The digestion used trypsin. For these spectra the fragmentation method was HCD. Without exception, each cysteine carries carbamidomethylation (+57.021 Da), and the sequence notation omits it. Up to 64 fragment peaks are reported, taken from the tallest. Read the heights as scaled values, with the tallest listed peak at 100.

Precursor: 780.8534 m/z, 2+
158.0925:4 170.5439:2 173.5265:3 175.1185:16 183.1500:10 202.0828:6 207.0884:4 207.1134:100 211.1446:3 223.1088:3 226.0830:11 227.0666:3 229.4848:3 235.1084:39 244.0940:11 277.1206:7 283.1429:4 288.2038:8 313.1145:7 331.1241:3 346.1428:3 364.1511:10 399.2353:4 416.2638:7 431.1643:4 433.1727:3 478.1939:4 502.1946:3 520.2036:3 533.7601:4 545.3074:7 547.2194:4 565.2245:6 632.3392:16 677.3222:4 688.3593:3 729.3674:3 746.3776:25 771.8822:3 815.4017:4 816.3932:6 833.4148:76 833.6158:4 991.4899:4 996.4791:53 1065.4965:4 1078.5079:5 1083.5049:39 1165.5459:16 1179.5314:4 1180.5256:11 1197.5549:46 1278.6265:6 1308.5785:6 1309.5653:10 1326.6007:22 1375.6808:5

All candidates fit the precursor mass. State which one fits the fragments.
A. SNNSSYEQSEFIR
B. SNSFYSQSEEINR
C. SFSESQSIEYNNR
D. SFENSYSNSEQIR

D = SFENSYSNSEQIR. In terms of matched b and y ions, the counts are 3 for A, 2 for B, 3 for C and 15 for D.

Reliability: almost certain, 99%
Labelled peaks: 158.0925 -> y1-NH3, 175.1185 -> y1, 202.0828 -> internal NS, 207.1134 -> a2, 226.0830 -> internal EN-H2O, 235.1084 -> b2, 244.0940 -> internal EN, 277.1206 -> internal FE, 288.2038 -> y2, 313.1145 -> internal ENS-H2O, 331.1241 -> internal ENS, 346.1428 -> b3-H2O, 364.1511 -> b3, 399.2353 -> y3-NH3, 416.2638 -> y3, 478.1939 -> b4, 545.3074 -> y4, 547.2194 -> b5-H2O, 565.2245 -> b5, 632.3392 -> y5, 746.3776 -> y6, 815.4017 -> y7-H2O, 816.3932 -> y7-NH3, 833.4148 -> y7, 996.4791 -> y8, 1065.4965 -> y9-H2O, 1083.5049 -> y9, 1179.5314 -> y10-H2O, 1180.5256 -> y10-NH3, 1197.5549 -> y10, 1308.5785 -> y11-H2O, 1309.5653 -> y11-NH3, 1326.6007 -> y11
Probably co-isolated: NAPISSSNLTGENTR [z=2] - 283.1429 -> b3, 677.3222 -> y6, 991.4899 -> y9, 1165.5459 -> y11, 1278.6265 -> y12, 1375.6808 -> y13